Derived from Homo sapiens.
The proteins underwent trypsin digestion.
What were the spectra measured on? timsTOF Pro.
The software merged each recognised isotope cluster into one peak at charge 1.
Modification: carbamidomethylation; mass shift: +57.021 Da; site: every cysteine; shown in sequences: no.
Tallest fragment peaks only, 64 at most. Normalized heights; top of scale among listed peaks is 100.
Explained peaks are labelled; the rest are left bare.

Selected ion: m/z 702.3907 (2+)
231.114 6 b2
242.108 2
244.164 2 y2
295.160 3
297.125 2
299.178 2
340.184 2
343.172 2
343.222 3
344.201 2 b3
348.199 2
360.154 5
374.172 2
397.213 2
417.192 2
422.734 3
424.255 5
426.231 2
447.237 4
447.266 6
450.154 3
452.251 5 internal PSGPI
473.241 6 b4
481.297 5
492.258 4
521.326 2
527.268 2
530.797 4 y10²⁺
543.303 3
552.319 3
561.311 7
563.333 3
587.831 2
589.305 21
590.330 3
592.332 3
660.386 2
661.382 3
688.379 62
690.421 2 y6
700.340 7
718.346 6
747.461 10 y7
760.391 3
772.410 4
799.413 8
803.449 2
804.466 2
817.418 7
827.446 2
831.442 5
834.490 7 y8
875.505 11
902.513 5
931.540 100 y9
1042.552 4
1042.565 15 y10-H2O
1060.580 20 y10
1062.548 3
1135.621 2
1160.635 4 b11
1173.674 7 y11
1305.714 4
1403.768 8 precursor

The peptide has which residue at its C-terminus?
Lysine, K.

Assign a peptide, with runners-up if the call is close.
1. VMIEPSGPIHVPK - 99%

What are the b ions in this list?
b2, b3, b4 and b11.

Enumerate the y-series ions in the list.
y2, y6, y7, y8, y9, y10 and y11.